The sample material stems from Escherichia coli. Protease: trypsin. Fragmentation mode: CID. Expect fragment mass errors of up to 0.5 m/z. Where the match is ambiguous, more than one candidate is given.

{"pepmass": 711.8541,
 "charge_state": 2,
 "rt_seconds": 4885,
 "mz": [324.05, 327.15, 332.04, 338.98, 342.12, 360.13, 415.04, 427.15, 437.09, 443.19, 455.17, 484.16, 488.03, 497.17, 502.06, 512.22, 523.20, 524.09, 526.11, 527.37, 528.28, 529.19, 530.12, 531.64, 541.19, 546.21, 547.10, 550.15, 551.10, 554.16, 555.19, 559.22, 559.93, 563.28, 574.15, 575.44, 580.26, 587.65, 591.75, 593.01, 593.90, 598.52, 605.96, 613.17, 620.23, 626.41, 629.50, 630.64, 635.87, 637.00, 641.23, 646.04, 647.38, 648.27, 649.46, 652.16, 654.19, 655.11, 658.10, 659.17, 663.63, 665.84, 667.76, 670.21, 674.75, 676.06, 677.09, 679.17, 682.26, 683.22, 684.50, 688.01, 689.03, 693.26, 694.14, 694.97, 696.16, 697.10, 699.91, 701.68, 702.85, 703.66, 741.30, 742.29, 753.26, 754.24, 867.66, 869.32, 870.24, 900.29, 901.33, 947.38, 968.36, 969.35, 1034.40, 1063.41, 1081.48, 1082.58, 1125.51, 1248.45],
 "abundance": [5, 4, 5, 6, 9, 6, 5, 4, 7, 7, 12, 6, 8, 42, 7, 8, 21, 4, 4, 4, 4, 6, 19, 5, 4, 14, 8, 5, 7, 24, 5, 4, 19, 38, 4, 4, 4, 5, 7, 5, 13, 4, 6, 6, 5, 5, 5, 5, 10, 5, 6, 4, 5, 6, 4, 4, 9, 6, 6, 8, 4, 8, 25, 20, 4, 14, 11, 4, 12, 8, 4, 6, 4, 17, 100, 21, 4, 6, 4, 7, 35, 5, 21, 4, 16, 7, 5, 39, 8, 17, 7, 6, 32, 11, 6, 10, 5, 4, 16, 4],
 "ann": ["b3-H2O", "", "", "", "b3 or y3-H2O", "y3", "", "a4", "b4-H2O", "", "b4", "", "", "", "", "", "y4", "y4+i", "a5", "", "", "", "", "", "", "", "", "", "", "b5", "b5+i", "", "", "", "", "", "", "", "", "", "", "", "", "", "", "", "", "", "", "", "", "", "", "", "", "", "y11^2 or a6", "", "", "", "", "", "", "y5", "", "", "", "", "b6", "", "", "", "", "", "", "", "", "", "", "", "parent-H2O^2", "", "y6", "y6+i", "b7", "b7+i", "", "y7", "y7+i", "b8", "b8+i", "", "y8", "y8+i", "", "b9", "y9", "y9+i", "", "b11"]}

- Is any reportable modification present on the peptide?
  No.

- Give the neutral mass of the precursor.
  The expression (m/z − 1.00728) × 2 evaluates to 1421.694 Da.

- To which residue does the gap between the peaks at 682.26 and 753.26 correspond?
  For a gap of 71.00, the match is alanine (A), with residue mass 71.04.

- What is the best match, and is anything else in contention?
  1. DPELVQAFYNAR | 99%

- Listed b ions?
  b4, b5, b6, b7, b8, b9 and b11.

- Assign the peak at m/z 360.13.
  The peak at m/z 360.13 is assigned to y3, which represents the last 3 residues (NAR), charge 1+.

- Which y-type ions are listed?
  y3, y4, y5, y6, y7, y8 and y9.